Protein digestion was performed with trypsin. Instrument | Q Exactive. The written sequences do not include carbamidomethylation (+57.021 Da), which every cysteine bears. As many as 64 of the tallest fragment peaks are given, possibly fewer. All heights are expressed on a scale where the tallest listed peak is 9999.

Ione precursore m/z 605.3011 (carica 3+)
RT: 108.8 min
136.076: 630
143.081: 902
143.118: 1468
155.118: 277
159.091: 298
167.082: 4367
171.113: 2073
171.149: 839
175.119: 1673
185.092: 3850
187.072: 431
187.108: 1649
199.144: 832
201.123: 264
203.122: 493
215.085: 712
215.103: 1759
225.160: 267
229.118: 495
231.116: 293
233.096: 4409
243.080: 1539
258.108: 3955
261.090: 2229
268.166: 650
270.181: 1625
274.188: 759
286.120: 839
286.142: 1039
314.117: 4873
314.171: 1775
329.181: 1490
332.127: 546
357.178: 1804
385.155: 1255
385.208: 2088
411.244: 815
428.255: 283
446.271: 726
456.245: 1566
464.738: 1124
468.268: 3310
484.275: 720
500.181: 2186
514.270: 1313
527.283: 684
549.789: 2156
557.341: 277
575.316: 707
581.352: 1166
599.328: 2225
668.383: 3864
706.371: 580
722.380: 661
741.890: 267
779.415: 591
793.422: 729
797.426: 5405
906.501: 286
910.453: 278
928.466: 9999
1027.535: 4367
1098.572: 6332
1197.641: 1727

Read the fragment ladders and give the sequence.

The neutral mass calculated from the precursor m/z 605.3011 and charge 3+ is 1812.881 Da.

The y series is read from the C-terminus and starts from water plus a proton (19.018):
y1 175.119: +156.101 = R
y2 274.188: +99.069 = V
y3 411.244: +137.056 = H
y4 468.268: +57.024 = G
y5 581.352: +113.084 = L/I
y6 668.383: +87.031 = S
y7 797.426: +129.043 = E
y8 928.466: +131.040 = M
y9 1027.535: +99.069 = V
y10 1098.572: +71.037 = A
y11 1197.641: +99.069 = V
Subtract the last y ion from the whole peptide (MH+): 616.25 = an open gap

b series | from N-terminus | start H+ (1.007):
b2 261.090: +260.083 = perhaps E + M (order unknown)
b3 332.127: +71.037 = A

Joining the ladders at b 332.127 and y 1197.641: 285.13 = perhaps E + R, or V + W (order unknown)

These steps get as far as [260.083]A[285.13]VAVMESLGHVR, leaving the gaps open. Mass does not tell L from I, so L stands for either.

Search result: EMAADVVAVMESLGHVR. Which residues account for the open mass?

- EM: calculated 260.083, observed 260.083
- ADV: calculated 285.132, observed 285.13
Total: 1812.886 Da calculated, 1812.881 Da from the precursor.

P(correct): 99%
Peak annotations: 928.466 (y8), 1098.572 (y10), 797.426 (y7), 314.117 (b3-H2O), 233.096 (a2), 1027.535 (y9), 258.108 (int(AAD)), 668.383 (y6), 468.268 (y4), 261.090 (b2), 599.328 (y11²⁺), 500.181 (b5-H2O), 549.789 (y10²⁺), 385.208 (int(ADVV)), 171.113 (int(VA)), 357.178 (int(AADV)), 314.171 (int(DVV)), 215.103 (int(DV)), 1197.641 (y11), 175.119 (y1), 187.108 (int(DV-CO)), 270.181 (int(VVA)), 243.080 (b2-H2O), 143.118 (int(VA-CO)), 514.270 (y9²⁺), 385.155 (b4-H2O), 581.352 (y5), 464.738 (y8²⁺), 286.142 (int(ADV)), 143.081 (int(AA)), 171.149 (int(VV-CO)), 199.144 (int(VV)), 411.244 (y3), 274.188 (y2), 779.415 (y7-H2O), 706.371 (y13²⁺), 332.127 (b3), 203.122 (int(VM-CO)), 187.072 (int(AD)), 231.116 (int(VM)), 910.453 (y8-H2O), 741.890 (y14²⁺), 201.123 (int(SL))